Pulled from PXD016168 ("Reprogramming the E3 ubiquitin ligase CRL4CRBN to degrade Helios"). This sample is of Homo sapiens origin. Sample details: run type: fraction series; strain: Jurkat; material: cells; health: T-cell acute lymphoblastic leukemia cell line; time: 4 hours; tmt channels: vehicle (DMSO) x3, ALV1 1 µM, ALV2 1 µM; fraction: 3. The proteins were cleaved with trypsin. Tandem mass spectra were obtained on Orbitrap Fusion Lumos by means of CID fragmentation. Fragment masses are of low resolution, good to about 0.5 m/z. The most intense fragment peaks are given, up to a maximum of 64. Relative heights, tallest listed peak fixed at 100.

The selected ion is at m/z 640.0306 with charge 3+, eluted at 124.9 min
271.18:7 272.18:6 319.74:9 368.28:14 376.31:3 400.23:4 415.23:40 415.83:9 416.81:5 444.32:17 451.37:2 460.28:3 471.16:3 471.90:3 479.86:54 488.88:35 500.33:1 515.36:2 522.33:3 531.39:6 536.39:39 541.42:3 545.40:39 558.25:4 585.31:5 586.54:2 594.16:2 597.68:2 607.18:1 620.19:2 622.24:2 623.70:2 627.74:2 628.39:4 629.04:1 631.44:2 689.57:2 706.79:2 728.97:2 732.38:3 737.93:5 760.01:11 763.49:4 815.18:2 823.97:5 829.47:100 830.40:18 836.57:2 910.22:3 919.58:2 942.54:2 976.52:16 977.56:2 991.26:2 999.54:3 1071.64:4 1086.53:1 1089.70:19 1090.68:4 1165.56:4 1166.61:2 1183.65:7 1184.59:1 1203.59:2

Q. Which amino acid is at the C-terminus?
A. Arginine (R).

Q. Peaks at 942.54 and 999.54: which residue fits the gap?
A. The separation is 57.00, consistent with glycine (G) at residue mass 57.02.

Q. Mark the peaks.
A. y3+ +QPR at 400.23, y4+ +A at 471.16, y5+ +N at 585.31, y6+ +F at 732.38, y7+ +P at 829.47, y7++ at 415.23, y8+ +L at 942.54, y8++ at 471.90, y9+ +G at 999.54, y11+ +PS at 1183.65, y14++ +PPP at 737.93, b2+ +(+229.16)-TL at 444.32, b3+ +P at 541.42, b4++ +P at 319.74, b5++ +P at 368.28, b7+ +PS at 919.58, b8+ +G at 976.52, b8++ at 488.88, b9+ +L at 1089.70, b9++ at 545.40, b13++ at 760.01, b14++ +Q at 823.97, b8-H2O++ at 479.86, b9-H2O+ at 1071.64, b9-H2O++ at 536.39, y7+ 13C at 830.40, b8+ 13C at 977.56, b9+ 13C at 1090.68, y11+ 13C at 1184.59

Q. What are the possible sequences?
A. (+229.16)-TLPPPPSGLPFNAQPR
Confidence: confident